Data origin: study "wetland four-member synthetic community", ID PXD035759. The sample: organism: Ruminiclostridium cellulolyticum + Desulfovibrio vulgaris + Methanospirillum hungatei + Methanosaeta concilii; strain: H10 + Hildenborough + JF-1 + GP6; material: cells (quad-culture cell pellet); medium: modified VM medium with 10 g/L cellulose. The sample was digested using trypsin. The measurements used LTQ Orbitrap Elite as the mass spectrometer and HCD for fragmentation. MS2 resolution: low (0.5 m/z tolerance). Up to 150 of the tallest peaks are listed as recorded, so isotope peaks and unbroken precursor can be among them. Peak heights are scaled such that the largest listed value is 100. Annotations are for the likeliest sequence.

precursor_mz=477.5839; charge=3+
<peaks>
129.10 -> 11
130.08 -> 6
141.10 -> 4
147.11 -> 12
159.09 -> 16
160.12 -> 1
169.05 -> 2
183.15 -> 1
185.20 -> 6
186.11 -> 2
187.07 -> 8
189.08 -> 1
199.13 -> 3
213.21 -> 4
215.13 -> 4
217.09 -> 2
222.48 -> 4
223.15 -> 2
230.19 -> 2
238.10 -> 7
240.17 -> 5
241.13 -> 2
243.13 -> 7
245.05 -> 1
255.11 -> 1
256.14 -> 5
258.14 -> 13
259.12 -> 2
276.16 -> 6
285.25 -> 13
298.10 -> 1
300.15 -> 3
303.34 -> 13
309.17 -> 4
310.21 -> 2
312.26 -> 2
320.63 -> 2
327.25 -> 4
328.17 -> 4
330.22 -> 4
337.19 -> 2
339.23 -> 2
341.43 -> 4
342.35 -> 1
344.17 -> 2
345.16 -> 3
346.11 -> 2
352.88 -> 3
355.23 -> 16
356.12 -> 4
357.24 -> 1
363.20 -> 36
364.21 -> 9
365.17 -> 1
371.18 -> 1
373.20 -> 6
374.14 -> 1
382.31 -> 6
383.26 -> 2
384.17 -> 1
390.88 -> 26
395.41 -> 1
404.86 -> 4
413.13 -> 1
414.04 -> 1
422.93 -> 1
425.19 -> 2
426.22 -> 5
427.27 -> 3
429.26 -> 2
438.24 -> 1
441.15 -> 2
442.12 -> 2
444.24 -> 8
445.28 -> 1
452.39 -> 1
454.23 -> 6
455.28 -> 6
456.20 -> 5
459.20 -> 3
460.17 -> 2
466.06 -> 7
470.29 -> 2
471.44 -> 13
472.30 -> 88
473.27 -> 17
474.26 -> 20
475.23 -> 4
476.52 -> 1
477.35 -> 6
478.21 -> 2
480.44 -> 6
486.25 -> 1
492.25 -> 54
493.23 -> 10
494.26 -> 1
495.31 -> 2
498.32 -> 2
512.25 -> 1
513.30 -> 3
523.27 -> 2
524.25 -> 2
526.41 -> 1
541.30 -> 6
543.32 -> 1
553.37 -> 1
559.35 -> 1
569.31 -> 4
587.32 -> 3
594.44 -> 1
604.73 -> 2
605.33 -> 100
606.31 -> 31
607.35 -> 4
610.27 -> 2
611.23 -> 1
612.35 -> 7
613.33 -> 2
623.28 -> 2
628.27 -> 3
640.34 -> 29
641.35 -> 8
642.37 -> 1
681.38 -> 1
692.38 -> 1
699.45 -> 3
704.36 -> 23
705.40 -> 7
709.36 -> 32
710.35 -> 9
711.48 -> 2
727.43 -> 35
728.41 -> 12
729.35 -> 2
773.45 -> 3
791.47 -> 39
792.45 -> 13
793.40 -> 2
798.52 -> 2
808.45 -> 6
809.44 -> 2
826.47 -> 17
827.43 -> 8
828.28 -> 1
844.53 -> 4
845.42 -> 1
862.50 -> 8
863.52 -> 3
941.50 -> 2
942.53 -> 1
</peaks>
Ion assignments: 129.10: y1-H2O; 147.11: y1; 240.17: b2-H2O; 258.14: b2; 276.16: y2; 285.25: b5 2+; 303.34: y5 2+; 355.23: b7-H2O 2+ or b3-H2O; 363.20: y3; 373.20: b3; 374.14: b3 isotope; 454.23: b4-H2O; 471.44: y9-H2O 2+; 472.30: b4; 473.27: b4 isotope; 474.26: y4-H2O; 492.25: y4; 493.23: y4 isotope; 569.31: b5; 605.33: y5; 606.31: y5 isotope; 640.34: b6; 641.35: b6 isotope; 704.36: y6; 705.40: y6 isotope; 709.36: b7-H2O; 710.35: b7-H2O isotope; 727.43: b7; 728.41: b7 isotope; 791.47: y7; 792.45: y7 isotope; 826.47: b8; 827.43: b8 isotope; 862.50: y8; 863.52: y8 isotope
Hits:
* KEDVPASVIESEK, 99%
Modified residues: none
Precursor mass error: -0.1 ppm
Matched intensity: 66%
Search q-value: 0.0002
Neutral mass: 1429.730 Da
Order not shown by the fragments: K1-E2